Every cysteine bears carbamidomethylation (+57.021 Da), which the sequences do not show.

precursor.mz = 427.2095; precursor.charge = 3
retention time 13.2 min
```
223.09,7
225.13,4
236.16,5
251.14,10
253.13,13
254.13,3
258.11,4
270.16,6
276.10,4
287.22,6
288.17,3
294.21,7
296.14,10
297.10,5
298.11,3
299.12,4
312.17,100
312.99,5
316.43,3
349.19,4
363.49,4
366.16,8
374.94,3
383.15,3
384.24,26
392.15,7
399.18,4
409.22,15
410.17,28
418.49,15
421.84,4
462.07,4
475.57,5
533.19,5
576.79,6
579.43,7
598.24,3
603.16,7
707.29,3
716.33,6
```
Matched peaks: 276.10 = y2, 296.14 = y5^2+, 312.17 = b3-H2O, 399.18 = b4-H2O, 410.17 = b8^2+, 462.07 = y4
Suggested sequence: KSNSDSAKGEEK [95%]
Molecular formula: C50H86N16O23
Mass error: +1.2 ppm
Matched intensity: 40%
Source protein: Phosphate-binding protein PstS (pstS, P46338)
Protein's organism: Bacillus subtilis
Observed mass: 1278.607 Da
Stretches of unproven order: K1-A7, G9-E10, E11-K12

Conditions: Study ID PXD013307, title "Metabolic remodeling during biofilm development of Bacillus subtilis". Organism of origin: Bacillus subtilis subsp. subtilis NCIB 3610 = ATCC 6051 = DSM 10. Conditions of this sample: strain: NCIB 3610; material: pellicle biofilm cells; time: 32 h. Peptides were produced with trypsin as the protease. For these spectra the fragmentation method was HCD. Fragment tolerance: 0.5 m/z.